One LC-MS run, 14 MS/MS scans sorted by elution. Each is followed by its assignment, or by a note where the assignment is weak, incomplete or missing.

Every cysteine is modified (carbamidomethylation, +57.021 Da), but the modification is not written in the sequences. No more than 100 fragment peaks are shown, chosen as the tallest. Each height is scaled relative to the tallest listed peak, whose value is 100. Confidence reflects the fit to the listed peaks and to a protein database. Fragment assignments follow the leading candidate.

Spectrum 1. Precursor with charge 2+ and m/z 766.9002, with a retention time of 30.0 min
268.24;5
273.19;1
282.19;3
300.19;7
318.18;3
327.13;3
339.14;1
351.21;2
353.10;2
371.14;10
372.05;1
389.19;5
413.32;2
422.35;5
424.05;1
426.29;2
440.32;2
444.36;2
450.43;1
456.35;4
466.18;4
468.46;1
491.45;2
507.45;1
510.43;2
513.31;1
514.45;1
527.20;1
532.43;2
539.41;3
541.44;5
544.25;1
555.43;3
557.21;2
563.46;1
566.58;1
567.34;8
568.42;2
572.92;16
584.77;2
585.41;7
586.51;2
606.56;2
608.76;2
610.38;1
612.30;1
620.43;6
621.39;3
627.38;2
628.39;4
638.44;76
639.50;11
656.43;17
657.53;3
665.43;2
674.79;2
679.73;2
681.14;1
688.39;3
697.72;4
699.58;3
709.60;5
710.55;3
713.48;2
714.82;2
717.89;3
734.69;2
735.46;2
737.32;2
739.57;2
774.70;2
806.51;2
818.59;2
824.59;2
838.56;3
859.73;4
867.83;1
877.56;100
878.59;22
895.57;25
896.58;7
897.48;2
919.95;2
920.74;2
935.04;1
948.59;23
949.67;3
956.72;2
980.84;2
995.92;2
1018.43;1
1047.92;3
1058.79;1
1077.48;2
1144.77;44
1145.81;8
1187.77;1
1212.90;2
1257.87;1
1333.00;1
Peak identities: 300.19 b3-18, 318.18 b3, 371.14 b4-18, 372.05 b4-18 iso1, 389.19 b4, 444.36 y4, 541.44 y5, 567.34 b6-18, 568.42 b6-18 iso1, 572.92 y12^2, 585.41 b6, 586.51 b6 iso1, 620.43 y6-18, 628.39 a7, 638.44 y6, 639.50 y6 iso1, 656.43 b7, 657.53 b7 iso1, 709.60 y7, 710.55 y7 iso1, 824.59 b9, 877.56 y9, 878.59 y9 iso1, 895.57 b10, 896.58 b10 iso1, 948.59 y10, 949.67 y10 iso1, 1144.77 y12, 1145.81 y12 iso1
Possible peptides:
1) SETAPVAPAAPPPAEK	high, 99%
Error: -1.5 ppm; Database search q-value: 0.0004; Protein's organism: Ovis aries

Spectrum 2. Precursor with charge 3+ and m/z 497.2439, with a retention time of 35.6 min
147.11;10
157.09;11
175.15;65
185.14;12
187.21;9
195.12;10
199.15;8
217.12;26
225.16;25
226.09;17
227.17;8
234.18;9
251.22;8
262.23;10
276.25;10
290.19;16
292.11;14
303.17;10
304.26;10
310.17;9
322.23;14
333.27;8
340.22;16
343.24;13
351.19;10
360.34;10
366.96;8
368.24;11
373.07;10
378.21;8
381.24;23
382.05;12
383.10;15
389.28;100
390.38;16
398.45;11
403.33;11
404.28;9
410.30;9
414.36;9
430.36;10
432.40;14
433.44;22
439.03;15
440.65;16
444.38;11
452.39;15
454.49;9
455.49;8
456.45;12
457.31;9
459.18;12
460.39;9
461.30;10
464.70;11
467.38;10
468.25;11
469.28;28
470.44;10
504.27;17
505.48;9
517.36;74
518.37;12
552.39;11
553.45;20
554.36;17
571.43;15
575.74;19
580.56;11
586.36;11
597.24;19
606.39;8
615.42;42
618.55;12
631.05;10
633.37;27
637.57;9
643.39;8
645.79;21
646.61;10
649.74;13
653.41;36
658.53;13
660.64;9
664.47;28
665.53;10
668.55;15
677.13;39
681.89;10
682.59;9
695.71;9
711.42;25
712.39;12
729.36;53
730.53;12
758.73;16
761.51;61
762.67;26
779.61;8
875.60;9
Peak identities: 175.15 y1, 225.16 b2, 290.19 y2, 340.22 b3, 381.24 y6^2, 389.28 y3, 390.38 y3 iso1, 469.28 b4-18, 470.44 b4-18 iso1, 517.36 y4, 518.37 y4 iso1, 615.42 b5, 633.37 y10^2, 658.53 b11^2, 664.47 y5, 665.53 y5 iso1, 677.13 y11^2, 729.36 b6, 730.53 b6 iso1, 761.51 y6, 762.67 y6 iso1, 875.60 y7
Possible peptides:
1) HSDFQNPFKVDR	high, 99%
Error: -0.7 ppm; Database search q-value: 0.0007; Protein's organism: Ovis aries

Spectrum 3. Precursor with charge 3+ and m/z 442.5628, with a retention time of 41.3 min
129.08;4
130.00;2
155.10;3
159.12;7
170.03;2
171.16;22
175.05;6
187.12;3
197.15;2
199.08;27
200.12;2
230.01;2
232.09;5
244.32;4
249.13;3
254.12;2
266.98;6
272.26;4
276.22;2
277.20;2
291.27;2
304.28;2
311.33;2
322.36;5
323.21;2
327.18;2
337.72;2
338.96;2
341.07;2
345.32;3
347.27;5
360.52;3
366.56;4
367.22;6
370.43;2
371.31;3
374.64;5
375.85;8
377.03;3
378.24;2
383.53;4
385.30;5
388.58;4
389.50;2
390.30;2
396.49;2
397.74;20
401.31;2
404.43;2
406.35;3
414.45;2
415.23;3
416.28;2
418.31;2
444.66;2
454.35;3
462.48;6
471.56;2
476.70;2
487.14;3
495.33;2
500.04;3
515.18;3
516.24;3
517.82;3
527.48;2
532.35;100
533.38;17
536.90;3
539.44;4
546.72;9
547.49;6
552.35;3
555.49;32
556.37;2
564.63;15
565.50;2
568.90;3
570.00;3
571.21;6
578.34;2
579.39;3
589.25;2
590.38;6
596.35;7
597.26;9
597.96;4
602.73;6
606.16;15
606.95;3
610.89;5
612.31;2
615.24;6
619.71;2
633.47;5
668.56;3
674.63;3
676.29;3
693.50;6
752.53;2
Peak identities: 276.22 y2, 347.27 y3, 397.74 y7^2 or b7^2, 532.35 y5 or b5
Possible peptides:
1) ALYALM(+15.99)DKGAEK	medium, 80%

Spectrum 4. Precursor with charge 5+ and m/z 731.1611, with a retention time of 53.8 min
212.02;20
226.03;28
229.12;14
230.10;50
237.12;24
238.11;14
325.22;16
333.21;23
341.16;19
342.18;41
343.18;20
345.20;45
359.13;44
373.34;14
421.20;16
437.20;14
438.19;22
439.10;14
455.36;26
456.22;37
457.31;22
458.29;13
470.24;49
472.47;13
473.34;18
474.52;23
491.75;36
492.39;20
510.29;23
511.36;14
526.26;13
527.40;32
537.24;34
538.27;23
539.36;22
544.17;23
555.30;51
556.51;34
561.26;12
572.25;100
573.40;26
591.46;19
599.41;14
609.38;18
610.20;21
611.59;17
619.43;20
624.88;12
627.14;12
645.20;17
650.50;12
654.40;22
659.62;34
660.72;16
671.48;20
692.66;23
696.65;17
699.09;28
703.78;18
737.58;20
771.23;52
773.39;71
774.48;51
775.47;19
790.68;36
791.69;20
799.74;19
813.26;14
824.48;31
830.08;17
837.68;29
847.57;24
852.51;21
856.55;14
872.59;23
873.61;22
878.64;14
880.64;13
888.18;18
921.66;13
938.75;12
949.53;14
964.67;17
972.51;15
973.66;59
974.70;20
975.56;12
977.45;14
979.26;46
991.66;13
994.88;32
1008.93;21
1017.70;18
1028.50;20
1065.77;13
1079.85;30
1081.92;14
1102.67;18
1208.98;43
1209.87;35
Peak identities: 230.10 b2, 341.16 b3-18, 345.20 y3, 359.13 b3, 458.29 y4, 555.30 y5-17 or b5-17, 572.25 b5, 573.40 b5 iso1, 773.39 y7, 872.59 y8, 973.66 y9, 974.70 y9 iso1, 994.88 y25^3, 1102.67 y10
Possible peptides:
1) DNENVVNEYSSHLEKHQLYIHETVNSNIPTK	fairly high, 90%
Error: +2.5 ppm; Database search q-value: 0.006

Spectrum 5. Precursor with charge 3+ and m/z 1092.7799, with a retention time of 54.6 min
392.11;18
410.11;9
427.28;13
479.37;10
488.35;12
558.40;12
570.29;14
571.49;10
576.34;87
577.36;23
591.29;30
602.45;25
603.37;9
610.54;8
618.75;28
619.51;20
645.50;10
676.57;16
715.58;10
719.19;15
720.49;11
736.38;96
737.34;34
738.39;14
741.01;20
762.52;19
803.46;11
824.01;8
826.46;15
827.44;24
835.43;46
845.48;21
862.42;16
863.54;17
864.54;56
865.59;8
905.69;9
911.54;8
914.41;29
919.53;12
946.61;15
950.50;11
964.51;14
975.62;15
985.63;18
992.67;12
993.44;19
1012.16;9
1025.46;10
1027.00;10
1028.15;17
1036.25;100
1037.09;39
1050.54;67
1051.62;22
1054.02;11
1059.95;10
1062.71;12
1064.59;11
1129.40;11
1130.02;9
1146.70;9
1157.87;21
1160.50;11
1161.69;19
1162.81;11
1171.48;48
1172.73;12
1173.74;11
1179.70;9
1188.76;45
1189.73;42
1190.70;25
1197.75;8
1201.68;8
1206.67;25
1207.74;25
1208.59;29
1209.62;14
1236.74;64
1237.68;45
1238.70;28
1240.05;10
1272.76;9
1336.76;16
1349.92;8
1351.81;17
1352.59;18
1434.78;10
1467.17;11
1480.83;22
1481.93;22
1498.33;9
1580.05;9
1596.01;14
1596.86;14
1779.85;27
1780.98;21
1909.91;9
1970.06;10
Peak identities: 427.28 b4-18, 479.37 y4, 558.40 y5-18, 576.34 y5, 577.36 y5 iso1, 676.57 y11^2, 736.38 y6, 737.34 y6 iso1, 741.01 y12^2, 845.48 b7-17, 862.42 b7, 864.54 y7, 865.59 y7 iso1, 993.44 y8, 1012.16 b17-18^2, 1036.25 y17^2, 1050.54 y9, 1051.62 y9 iso1, 1129.40 y18^2, 1157.87 y19^2, 1206.67 b10, 1236.74 y10, 1237.68 y10 iso1, 1272.76 y21^2, 1336.76 y22^2, 1467.17 y24^2, 1480.83 y12, 1481.93 y12 iso1
Possible peptides:
1) QQSTCKETGWPFCADEDWGEKCPSGCR	high, 99%
Error: +0.4 ppm; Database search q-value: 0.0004

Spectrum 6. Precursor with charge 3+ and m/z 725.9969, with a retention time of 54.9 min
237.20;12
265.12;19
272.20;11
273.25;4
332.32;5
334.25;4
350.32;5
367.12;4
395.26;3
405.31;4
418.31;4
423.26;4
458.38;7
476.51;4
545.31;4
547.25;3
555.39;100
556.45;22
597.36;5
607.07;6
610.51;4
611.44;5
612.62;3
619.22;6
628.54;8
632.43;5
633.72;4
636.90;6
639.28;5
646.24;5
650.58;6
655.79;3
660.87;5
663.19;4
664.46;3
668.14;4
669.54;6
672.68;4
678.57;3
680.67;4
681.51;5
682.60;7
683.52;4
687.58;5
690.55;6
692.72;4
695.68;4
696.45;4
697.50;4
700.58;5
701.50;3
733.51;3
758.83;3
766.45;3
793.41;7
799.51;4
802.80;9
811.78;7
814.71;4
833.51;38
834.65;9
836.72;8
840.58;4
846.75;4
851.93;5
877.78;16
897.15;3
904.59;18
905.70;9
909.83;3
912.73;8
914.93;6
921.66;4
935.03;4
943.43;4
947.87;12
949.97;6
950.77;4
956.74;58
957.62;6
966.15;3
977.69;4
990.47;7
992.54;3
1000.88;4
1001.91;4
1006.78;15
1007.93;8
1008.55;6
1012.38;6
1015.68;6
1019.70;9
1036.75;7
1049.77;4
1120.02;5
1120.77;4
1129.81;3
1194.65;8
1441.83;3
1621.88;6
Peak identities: 237.20 a2, 265.12 b2, 272.20 y2, 334.25 b3-18, 423.26 b4, 458.38 y3, 555.39 y4, 556.45 y4 iso1, 636.90 b11^2, 802.80 b14-18^2 or b14-17^2, 833.51 y6, 834.65 y6 iso1, 877.78 y14^2, 904.59 y7, 905.70 y7 iso1, 947.87 y16-18^2 or y16-17^2, 956.74 y16^2, 1006.78 y17^2, 1019.70 y8, 1621.88 b14
Possible peptides:
1) YTSAFRTENSDADYPWPR	high, 99%
Error: +1.4 ppm; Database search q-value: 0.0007

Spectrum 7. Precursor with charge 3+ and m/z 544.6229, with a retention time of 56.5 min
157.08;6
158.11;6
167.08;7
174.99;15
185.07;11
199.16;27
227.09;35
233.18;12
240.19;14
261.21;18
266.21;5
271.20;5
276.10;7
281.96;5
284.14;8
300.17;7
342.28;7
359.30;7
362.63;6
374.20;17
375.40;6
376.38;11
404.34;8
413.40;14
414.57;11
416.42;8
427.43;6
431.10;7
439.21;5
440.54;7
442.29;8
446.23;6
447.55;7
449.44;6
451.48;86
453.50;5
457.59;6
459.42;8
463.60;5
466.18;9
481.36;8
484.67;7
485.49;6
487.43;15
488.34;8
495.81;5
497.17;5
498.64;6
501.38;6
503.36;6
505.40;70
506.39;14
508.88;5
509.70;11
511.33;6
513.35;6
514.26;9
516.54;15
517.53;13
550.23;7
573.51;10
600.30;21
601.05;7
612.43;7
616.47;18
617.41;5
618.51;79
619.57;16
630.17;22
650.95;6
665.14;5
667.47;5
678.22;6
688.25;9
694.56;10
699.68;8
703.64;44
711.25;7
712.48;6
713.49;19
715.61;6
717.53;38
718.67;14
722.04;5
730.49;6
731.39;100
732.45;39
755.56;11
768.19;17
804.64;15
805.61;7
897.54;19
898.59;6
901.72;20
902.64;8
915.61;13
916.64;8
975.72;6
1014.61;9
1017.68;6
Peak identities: 199.16 a2, 227.09 b2, 374.20 b3, 404.34 y3, 451.48 y8^2, 487.43 b4 or y4-18, 505.40 y4, 506.39 y4 iso1, 508.88 y9^2, 573.51 y10^2, 616.47 b5, 617.41 b5 iso1, 618.51 y5, 619.57 y5 iso1, 630.17 y11^2, 703.64 y12^2, 713.49 b6-18, 717.53 y6, 718.67 y6 iso1, 731.39 b6, 732.45 b6 iso1, 768.19 y13^2, 804.64 y7, 805.61 y7 iso1, 897.54 b8-18, 898.59 b8-18 iso1, 901.72 y8, 902.64 y8 iso1, 915.61 b8, 916.64 b8 iso1, 1014.61 b9
Possible peptides:
1) PEFLEDPSVLTKEK	high, 99%
Error: +0.9 ppm; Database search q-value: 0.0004

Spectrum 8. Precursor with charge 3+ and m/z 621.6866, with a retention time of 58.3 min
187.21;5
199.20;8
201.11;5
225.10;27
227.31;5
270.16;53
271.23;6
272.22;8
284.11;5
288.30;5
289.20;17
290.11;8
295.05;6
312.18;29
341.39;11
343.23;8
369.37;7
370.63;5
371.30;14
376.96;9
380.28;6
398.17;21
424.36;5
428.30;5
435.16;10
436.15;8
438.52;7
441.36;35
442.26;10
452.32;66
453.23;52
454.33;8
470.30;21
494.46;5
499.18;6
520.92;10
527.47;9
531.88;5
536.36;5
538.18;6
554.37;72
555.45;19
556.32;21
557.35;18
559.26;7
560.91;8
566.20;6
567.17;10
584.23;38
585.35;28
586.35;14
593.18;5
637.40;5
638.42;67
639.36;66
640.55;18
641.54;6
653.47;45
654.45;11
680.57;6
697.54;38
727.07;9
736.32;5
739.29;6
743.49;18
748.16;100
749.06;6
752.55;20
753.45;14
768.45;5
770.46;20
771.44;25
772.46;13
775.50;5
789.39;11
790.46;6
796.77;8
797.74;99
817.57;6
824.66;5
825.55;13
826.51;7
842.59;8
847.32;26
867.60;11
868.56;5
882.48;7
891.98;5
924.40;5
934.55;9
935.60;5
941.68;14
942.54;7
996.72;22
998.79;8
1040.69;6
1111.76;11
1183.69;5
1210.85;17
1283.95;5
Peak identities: 270.16 b3, 312.18 y2, 341.39 a4, 369.37 b4, 376.96 y6^2, 424.36 y3-17, 441.36 y3, 442.26 y3 iso1, 452.32 b5-18, 470.30 b5, 527.47 b6, 536.36 y4-18, 554.37 y4, 555.45 y4 iso1, 556.32 b11^2, 653.47 y5, 654.45 y5 iso1, 697.54 y12^2, 748.16 y13^2, 752.55 y6, 796.77 b8, 797.74 y14^2, 847.32 y15^2, 867.60 y7 or b9, 996.72 b10 or y8, 1111.76 b11, 1210.85 b12
Possible peptides:
1) GLVVTGLRAEDVVLEHR	high, 99%
Error: +0.3 ppm; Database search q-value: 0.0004; Protein's organism: Ovis aries

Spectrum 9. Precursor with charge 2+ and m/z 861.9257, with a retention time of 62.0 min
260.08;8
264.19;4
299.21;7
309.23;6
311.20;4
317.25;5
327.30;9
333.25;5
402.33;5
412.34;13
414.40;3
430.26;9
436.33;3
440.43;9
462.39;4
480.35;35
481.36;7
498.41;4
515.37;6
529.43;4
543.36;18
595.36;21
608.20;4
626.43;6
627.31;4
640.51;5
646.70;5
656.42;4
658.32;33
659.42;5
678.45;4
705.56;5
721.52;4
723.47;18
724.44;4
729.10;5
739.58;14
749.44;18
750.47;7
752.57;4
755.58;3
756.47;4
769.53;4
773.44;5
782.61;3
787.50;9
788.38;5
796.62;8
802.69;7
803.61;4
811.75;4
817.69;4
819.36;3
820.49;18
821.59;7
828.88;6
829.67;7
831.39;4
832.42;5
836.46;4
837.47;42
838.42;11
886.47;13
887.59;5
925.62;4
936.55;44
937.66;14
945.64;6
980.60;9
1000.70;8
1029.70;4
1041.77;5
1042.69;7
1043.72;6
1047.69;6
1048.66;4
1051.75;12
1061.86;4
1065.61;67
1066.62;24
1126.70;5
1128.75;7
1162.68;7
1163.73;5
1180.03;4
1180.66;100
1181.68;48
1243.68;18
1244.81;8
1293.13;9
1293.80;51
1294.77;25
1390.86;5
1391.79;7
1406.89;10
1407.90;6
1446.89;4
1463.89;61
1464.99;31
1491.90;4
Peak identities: 299.21 b3-18, 317.25 b3, 333.25 y3, 402.33 a4, 412.34 b4-18, 430.26 b4, 462.39 y4-18, 480.35 y4, 481.36 y4 iso1, 515.37 a5, 543.36 b5, 595.36 y5, 640.51 b6-18, 658.32 b6, 659.42 b6 iso1, 723.47 y6, 724.44 y6 iso1, 769.53 b7-18, 787.50 b7, 788.38 b7 iso1, 820.49 y7-17, 821.59 y7-17 iso1, 837.47 y7, 838.42 y7 iso1, 886.47 b8, 887.59 b8 iso1, 936.55 y8, 937.66 y8 iso1, 1000.70 b9, 1065.61 y9, 1066.62 y9 iso1, 1128.75 b10, 1162.68 y10-18, 1163.73 y10-18 iso1, 1180.66 y10, 1181.68 y10 iso1, 1243.68 b11, 1244.81 b11 iso1, 1293.80 y11, 1294.77 y11 iso1, 1390.86 b12, 1406.89 y12, 1407.90 y12 iso1, 1463.89 y13, 1464.99 y13 iso1, 1491.90 b13
Possible peptides:
1) MKGLIDEVNQDFTGR	high, 99%
Error: -2.2 ppm; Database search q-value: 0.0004

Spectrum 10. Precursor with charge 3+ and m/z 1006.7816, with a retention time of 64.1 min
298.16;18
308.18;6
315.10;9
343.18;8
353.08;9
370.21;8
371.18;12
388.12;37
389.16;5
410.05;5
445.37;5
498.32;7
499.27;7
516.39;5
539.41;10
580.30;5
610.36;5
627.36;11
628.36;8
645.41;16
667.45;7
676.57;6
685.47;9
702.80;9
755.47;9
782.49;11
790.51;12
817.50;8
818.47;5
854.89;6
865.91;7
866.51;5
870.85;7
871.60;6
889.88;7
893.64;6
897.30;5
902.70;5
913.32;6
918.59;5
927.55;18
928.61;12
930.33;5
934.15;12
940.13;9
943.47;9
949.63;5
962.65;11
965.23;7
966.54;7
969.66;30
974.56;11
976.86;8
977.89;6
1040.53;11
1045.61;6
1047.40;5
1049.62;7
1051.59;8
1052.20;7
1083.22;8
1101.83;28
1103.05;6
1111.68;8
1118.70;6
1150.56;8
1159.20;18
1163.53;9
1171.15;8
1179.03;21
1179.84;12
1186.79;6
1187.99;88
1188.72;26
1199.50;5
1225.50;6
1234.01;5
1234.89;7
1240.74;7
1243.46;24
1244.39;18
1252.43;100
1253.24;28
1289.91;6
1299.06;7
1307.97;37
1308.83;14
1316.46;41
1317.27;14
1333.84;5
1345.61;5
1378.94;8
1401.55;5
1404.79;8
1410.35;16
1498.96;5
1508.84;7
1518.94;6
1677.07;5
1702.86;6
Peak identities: 370.21 b3-18, 371.18 b3-17, 388.12 b3, 389.16 b3 iso1, 499.27 b4-17, 516.39 b4, 539.41 y4, 627.36 b5-18, 645.41 b5, 676.57 y5, 685.47 b6-17, 790.51 y6, 817.50 b7, 889.88 b15^2, 918.59 b8, 927.55 y7, 928.61 y7 iso1, 934.15 y15^2, 940.13 y23^3, 969.66 y16^2, 1040.53 y8, 1101.83 y18^2, 1111.68 y9, 1159.20 y19^2, 1187.99 y20^2, 1252.43 y21^2, 1316.46 y22^2, 1508.84 y12
Possible peptides:
1) NSWQEGDTYACVVMHEALHNHYTQK	high, 99%
Error: +1.5 ppm; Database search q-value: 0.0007

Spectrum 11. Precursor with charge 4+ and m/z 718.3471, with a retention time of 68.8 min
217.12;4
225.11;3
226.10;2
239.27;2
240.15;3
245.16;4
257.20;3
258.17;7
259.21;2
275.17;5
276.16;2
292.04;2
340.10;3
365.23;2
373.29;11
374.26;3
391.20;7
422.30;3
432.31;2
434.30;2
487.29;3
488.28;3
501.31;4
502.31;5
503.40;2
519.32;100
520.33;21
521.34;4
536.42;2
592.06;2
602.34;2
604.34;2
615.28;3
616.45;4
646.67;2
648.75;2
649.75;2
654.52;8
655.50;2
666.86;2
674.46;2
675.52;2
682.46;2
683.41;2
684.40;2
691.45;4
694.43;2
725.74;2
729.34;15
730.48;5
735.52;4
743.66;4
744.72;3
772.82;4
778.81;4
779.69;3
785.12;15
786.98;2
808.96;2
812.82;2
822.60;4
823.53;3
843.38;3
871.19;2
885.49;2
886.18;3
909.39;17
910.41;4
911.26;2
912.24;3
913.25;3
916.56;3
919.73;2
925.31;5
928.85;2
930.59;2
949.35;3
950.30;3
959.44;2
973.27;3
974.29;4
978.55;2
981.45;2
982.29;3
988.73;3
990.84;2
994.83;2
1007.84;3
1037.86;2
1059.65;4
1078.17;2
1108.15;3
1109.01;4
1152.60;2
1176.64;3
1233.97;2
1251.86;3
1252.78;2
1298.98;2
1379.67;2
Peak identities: 225.11 b2, 275.17 y2, 340.10 b3, 422.30 y3, 519.32 y4, 520.33 y4 iso1, 615.28 b5, 729.34 b6, 730.48 b6 iso1, 735.52 y6, 785.12 b20^3, 786.98 b13^2, 909.39 y8, 910.41 y8 iso1, 1176.64 b20^2
Possible peptides:
1) HSDFQNPFKVDRTEFISSTDPFQK	high, 99%
Error: -2.7 ppm; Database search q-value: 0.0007; Protein's organism: Ovis aries

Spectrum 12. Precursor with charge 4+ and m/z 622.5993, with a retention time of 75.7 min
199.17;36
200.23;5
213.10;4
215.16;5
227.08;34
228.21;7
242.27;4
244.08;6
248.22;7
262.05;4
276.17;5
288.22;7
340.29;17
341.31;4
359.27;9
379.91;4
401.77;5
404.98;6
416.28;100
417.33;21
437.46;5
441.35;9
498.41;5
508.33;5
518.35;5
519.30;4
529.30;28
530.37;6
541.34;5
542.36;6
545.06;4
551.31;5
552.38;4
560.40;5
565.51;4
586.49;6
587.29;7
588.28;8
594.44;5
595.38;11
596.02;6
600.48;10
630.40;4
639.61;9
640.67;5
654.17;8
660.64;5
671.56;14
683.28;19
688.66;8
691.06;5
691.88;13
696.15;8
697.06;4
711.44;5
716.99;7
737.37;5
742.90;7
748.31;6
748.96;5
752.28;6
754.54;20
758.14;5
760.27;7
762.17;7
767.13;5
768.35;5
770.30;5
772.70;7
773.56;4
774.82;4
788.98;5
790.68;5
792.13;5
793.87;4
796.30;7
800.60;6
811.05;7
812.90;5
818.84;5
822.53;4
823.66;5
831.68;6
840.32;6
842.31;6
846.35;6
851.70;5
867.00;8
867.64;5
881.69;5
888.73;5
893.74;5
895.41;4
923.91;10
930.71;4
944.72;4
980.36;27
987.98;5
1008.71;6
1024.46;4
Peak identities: 199.17 a2, 227.08 b2, 288.22 y2, 340.29 b3, 359.27 y3, 416.28 y4, 417.33 y4 iso1, 441.35 b4, 529.30 y5, 530.37 y5 iso1, 600.48 y6, 683.28 y19^3, 754.54 y21^3, 980.36 b18^2
Possible peptides:
1) ILLTPPDHLEKTDITEAALGALR	high, 99%
Error: -2.5 ppm; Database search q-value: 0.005

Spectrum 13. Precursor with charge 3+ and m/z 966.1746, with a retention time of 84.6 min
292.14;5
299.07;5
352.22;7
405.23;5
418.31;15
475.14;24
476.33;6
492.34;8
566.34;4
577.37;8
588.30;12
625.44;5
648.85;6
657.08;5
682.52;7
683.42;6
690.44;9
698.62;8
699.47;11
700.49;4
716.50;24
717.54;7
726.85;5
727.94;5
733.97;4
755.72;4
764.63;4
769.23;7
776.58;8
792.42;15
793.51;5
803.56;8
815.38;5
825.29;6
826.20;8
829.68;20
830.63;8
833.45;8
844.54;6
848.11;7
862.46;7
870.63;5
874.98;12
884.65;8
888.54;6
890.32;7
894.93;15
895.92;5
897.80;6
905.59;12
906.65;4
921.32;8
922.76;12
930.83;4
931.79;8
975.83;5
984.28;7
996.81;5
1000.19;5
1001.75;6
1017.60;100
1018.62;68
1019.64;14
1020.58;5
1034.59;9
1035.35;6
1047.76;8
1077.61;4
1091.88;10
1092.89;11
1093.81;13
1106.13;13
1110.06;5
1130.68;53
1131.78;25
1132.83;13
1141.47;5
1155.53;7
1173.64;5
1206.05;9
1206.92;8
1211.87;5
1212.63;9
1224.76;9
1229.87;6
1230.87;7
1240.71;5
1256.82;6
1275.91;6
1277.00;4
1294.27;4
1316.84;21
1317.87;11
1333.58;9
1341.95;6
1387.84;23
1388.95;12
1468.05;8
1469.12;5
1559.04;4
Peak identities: 418.31 y4, 588.30 y6, 716.50 y7, 717.54 y7 iso1, 792.42 b7, 793.51 b7 iso1, 829.68 y8, 830.63 y8 iso1, 848.11 y17^2, 874.98 b17-18^2, 894.93 y26^3, 905.59 b8, 906.65 b8 iso1, 996.81 y20^2, 1017.60 y10, 1034.59 b20^2, 1077.61 a10, 1130.68 y11, 1131.78 y11 iso1, 1212.63 y12-17, 1229.87 y12, 1275.91 b25^2, 1316.84 y13, 1317.87 y13 iso1, 1333.58 b26^2, 1387.84 y14, 1388.95 y14 iso1
Possible peptides:
1) SQPHDNIIISPHGIASVLGMLQLGADGR	high, 99%
Error: -0.2 ppm; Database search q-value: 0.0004

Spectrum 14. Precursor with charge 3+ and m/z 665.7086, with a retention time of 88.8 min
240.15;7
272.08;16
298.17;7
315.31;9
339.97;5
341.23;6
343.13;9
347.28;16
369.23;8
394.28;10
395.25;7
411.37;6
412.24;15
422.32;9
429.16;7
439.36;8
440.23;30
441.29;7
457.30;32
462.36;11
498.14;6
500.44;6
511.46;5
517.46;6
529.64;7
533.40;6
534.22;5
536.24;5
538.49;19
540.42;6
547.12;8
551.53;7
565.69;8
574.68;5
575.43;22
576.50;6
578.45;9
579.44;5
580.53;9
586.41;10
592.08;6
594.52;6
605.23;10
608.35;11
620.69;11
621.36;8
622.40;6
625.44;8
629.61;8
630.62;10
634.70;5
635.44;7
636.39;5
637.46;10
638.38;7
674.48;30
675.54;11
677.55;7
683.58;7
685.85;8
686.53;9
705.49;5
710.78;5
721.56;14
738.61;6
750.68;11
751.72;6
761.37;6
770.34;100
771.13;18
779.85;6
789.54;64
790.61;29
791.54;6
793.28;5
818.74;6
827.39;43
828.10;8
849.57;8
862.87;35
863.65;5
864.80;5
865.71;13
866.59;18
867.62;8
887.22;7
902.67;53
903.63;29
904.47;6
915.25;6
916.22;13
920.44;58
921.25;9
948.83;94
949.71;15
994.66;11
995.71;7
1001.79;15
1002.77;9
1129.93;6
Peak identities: 272.08 b3, 343.13 b4, 347.28 y3, 440.23 b5-17, 441.29 b5-17 iso1, 457.30 b5, 462.36 y4, 538.49 b11-18^2, 575.43 y5, 576.50 y5 iso1, 608.35 b7-17, 625.44 b7, 629.61 y11^2, 674.48 y6, 675.54 y6 iso1, 721.56 y13^2, 738.61 b8, 770.34 y14^2, 789.54 y7, 790.61 y7 iso1, 827.39 y15^2, 862.87 y16^2, 866.59 b9, 867.62 b9 iso1, 902.67 y8, 903.63 y8 iso1, 916.22 b18-18^2, 920.44 y17^2, 948.83 y18^2, 994.66 b10, 995.71 b10 iso1, 1001.79 y9, 1002.77 y9 iso1
Possible peptides:
1) VGDANPALQKVLDVLDSIK	high, 99%
Error: -0.4 ppm; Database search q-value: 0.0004

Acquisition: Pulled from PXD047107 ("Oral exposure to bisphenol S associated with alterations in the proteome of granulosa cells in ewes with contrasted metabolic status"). The sample was prepared from Ovis aries. Sample conditions: strain: Ile-de-France; material: granulosa cells from preovulatory follicles; fraction: gel band 3. Protease: trypsin. Data acquired on LTQ Orbitrap Velos. Fragment tolerance: 0.5 m/z.